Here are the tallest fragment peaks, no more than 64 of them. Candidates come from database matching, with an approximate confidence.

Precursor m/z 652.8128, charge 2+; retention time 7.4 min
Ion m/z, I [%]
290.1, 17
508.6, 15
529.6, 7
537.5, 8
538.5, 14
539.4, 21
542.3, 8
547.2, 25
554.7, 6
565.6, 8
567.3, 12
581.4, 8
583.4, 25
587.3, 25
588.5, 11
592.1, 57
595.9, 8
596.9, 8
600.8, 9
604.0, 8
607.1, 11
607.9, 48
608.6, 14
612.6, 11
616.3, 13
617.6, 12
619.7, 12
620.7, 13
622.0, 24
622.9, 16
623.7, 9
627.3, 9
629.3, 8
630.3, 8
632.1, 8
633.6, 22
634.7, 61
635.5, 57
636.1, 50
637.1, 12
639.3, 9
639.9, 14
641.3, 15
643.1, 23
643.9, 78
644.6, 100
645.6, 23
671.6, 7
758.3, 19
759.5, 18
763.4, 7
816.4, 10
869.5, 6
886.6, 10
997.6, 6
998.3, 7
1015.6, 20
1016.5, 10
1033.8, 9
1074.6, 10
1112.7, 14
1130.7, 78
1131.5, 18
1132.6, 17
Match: GRQEASEKEDR
Probability correct: 98%
Other contenders: n/a
Formula: C50H85N19O22 | Monoisotopic mass: 1303.6117 Da | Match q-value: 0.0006 | Protein match: Leucine-rich repeat-containing protein 47 (Lrrc47, Q505F5) | Order taken from the database: G1-A5
Assignments: 290.1 (y2), 537.5 (y9-H2O²⁺), 542.3 (b5), 547.2 (y4), 629.3 (b6), 643.9 (prec-H2O²⁺), 644.6 (prec-NH3²⁺), 758.3 (b7), 763.4 (y6), 816.4 (y7-H2O), 869.5 (b8-NH3), 886.6 (b8), 997.6 (b9-H2O), 998.3 (b9-NH3), 1015.6 (b9), 1016.5 (b9 isotope), 1130.7 (b10), 1131.5 (b10 isotope)

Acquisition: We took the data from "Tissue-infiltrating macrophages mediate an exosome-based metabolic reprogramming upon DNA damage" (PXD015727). The sample was taken from Mus musculus. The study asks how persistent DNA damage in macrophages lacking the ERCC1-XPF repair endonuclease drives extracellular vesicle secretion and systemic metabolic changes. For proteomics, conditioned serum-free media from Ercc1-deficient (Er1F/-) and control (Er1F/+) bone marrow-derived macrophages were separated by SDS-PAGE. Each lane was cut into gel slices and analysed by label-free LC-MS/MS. Recorded for this sample: run type: fraction series; material: bone marrow-derived macrophage conditioned medium; medium: serum-free medium; time: 24 hours culture; extract: SDS-PAGE gel slices, in-gel trypsin digest. The proteins underwent trypsin digestion. The measurements were made on LTQ Orbitrap. Fragment m/z values are accurate only to about 0.5.